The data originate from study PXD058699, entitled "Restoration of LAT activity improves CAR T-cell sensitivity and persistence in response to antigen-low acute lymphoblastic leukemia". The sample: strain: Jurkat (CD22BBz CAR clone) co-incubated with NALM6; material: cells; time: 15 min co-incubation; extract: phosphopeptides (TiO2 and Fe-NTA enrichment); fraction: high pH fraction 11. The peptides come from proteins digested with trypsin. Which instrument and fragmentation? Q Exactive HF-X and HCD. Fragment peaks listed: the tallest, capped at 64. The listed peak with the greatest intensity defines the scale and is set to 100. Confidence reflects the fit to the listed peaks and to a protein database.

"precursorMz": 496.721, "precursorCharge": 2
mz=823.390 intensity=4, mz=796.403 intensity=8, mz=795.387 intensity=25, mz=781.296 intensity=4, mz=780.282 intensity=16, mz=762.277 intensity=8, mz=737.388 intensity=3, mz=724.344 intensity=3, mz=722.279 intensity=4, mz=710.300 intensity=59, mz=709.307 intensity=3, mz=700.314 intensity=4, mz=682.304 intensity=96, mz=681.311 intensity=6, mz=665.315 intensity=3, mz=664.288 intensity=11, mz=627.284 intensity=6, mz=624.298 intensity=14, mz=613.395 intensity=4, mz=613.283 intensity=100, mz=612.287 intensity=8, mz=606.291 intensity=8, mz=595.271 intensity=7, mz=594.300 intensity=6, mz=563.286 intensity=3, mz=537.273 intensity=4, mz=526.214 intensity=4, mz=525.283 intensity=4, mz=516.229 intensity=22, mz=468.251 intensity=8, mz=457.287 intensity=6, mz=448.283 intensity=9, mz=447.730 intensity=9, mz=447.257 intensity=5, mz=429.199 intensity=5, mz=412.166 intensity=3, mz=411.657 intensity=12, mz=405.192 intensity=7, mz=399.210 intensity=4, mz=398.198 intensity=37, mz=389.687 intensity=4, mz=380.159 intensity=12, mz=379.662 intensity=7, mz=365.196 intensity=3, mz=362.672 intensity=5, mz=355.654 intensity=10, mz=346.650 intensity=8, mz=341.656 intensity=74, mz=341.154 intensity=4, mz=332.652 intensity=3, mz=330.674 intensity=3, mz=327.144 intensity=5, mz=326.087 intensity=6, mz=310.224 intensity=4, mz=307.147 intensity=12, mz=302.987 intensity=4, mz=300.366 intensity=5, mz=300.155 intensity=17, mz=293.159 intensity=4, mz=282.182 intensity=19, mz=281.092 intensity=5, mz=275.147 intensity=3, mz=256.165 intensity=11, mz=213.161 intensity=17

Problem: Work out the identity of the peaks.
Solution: 613.283 = y5, 307.147 = y5++, 780.282 = y6 +S[+79.9663], 213.161 = b2 +VL, 380.159 = b3 +S[+79.9663], 595.271 = y5-H2O, 682.304 = y6-H3PO4, 762.277 = y6-H2O, 341.656 = y6-H3PO4++, 795.387 = y7-H3PO4, 282.182 = b3-H3PO4, 447.730 = prec-H3PO4++, 281.092 = int. LS[+79.9663]

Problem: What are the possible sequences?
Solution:
1. VLS[+79.9663]SQGC[+57.0215]R[+6.0201]: 0.98

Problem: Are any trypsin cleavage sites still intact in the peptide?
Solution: No site was missed.

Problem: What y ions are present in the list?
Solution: y5 and y6.